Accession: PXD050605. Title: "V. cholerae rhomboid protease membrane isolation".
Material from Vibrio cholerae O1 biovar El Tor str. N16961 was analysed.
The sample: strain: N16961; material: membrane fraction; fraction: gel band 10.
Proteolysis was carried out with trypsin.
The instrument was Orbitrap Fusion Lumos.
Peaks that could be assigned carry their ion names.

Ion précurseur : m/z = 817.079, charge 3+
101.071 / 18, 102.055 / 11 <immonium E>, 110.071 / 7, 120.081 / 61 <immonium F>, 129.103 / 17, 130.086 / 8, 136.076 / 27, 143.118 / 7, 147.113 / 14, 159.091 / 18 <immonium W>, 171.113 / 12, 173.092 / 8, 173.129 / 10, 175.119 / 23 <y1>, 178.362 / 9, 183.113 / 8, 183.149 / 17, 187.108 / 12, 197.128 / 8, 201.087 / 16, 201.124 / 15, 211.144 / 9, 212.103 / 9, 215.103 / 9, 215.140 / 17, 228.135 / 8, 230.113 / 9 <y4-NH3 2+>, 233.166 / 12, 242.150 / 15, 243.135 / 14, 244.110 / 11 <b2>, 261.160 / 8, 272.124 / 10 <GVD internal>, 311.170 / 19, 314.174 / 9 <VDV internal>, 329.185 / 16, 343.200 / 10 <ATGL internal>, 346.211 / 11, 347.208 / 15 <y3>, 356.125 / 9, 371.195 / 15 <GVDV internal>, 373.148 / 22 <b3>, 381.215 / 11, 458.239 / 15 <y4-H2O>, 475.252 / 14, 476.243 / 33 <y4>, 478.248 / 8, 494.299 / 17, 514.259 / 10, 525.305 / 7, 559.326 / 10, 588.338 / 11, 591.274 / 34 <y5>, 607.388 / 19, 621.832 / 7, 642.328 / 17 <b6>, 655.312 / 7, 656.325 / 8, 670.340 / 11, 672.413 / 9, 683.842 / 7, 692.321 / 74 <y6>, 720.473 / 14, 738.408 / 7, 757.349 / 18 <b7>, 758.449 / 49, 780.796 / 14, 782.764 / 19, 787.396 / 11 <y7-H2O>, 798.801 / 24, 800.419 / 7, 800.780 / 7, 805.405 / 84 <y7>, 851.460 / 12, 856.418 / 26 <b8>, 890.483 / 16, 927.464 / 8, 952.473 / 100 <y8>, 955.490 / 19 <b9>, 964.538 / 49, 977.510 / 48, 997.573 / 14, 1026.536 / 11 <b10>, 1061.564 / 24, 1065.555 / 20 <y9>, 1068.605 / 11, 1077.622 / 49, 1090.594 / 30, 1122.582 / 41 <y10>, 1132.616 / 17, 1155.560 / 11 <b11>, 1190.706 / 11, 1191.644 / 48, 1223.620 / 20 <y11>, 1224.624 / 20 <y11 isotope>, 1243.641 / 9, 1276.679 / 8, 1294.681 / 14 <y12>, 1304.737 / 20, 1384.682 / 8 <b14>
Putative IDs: {"WGEIGVDVVAEATGLFLTDETAR": 0.99}
Matched intensity: 43% | Source protein: Glyceraldehyde-3-phosphate dehydrogenase (VC_2000, Q9KQJ8) | Position in protein: 85-107 | Species: Vibrio cholerae | Residues the ladder does not order: W1-G2, I4-V6, T21-A22
Likely also present: VTQLTLSSMLAEAIR, 2+, precursor 816.95. Ions: b2 201.12, y8 890.48, y9 977.51, y10 1090.59, y11 1191.64